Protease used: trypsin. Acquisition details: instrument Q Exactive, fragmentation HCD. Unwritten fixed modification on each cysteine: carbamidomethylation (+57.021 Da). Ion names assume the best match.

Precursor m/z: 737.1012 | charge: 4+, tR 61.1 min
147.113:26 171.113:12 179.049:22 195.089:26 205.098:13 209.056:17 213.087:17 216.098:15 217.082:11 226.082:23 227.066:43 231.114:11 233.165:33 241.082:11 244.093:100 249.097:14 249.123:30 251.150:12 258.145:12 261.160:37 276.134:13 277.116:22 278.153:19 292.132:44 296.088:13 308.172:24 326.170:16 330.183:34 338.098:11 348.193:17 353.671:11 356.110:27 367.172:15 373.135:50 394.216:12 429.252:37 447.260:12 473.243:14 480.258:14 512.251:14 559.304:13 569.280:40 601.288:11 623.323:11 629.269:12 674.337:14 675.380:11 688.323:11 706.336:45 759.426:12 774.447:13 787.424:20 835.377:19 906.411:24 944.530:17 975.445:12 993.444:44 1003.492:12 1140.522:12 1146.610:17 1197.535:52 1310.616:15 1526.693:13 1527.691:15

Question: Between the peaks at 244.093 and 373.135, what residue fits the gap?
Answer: Measured gap 129.042 versus residue mass 129.043: a match to glutamate (E).

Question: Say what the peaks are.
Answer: 147.113 y1 +K; 278.153 y2 +M; 512.251 y4 +SF; 569.280 y5 +G; 706.336 y6 +H; 353.671 y6^2; 835.377 y7 +E; 906.411 y8 +A; 993.444 y9 +S; 1140.522 y10 +F; 1197.535 y11 +G; 1310.616 y12 +L; 1526.693 y14 +SE; 244.093 b2 +DQ; 373.135 b3 +E; 276.134 y5-H2O^2; 688.323 y6-H2O; 975.445 y9-H2O; 226.082 b2-H2O; 227.066 b2-NH3; 356.110 b3-NH3; 216.098 a2; 171.113 int LG; 195.089 int GH; 205.098 int GF; 217.082 int SE; 233.165 int FL-CO; 249.123 int EF-CO; 251.150 int HL; 261.160 int FL; 277.116 int EF; 292.132 int GFS; 308.172 int HLG; 367.172 int TQH; 480.258 int LTQH; 1527.691 y14 iso1

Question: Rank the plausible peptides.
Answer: DQEFLTQHLGHISELGFSAEHGSFMK (prob. 99%)

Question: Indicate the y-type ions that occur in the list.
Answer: y1, y2, y4, y5, y6, y7, y8, y9, y10, y11, y12 and y14.

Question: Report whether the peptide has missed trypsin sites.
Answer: No missed sites.

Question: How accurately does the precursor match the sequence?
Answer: Since the calculated m/z is 737.1026, the error works out to -1.9 ppm.

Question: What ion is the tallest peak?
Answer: The peak at m/z 244.093 is assigned to b2, which represents the first 2 residues (DQ), charge 1+.